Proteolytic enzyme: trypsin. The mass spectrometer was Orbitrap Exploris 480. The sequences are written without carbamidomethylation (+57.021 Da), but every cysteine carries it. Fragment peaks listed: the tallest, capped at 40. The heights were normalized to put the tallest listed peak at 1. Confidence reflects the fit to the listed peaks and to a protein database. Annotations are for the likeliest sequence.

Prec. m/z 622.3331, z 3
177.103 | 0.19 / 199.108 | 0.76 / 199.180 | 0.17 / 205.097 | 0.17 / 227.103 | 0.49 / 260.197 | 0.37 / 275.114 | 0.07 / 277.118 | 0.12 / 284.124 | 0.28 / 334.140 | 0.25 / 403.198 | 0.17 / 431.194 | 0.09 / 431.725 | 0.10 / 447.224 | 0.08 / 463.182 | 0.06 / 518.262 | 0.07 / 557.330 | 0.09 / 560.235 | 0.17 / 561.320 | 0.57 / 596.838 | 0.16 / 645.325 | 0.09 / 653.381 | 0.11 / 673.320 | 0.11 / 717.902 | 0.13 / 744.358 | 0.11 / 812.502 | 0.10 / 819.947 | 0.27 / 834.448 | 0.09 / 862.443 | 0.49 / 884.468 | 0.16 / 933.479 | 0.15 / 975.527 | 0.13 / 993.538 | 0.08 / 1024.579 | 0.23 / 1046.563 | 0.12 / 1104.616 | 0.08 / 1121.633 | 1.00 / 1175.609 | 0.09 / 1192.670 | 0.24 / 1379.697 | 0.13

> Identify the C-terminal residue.
Lysine [K].

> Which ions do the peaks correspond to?
260.197 = y2 | 557.330 = y5 | 812.502 = y7 | 1024.579 = y9 | 1121.633 = y10 | 561.320 = y10^2+ | 1192.670 = y11 | 596.838 = y11^2+ | 653.381 = y12^2+ | 717.902 = y13^2+ | 819.947 = y15^2+ | 884.468 = y16^2+ | 227.103 = b2 | 284.124 = b3 | 431.194 = b4 | 560.235 = b5 | 673.320 = b6 | 744.358 = b7 | 1104.616 = y10-NH3 | 199.108 = a2 | 403.198 = a4 | 645.325 = a6 | 177.103 = internal GF-CO | 205.097 = internal GF | 277.118 = internal FE | 334.140 = internal EGF | 447.224 = internal GFEL | 463.182 = internal EGFE

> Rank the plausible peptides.
  PEGFELAPPDRVPAEIK (very high, 99%)

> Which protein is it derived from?
Cytochrome f (petA, P23577), residues 109 to 125.

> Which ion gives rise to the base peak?
mz=1121.633; ion=y10; description=the last 10 residues (PPDRVPAEIK), charge 1+

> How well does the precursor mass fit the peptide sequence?
+2.4 ppm, based on a calculated m/z of 622.3316.

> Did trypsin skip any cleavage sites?
The sequence shows 1: after R11.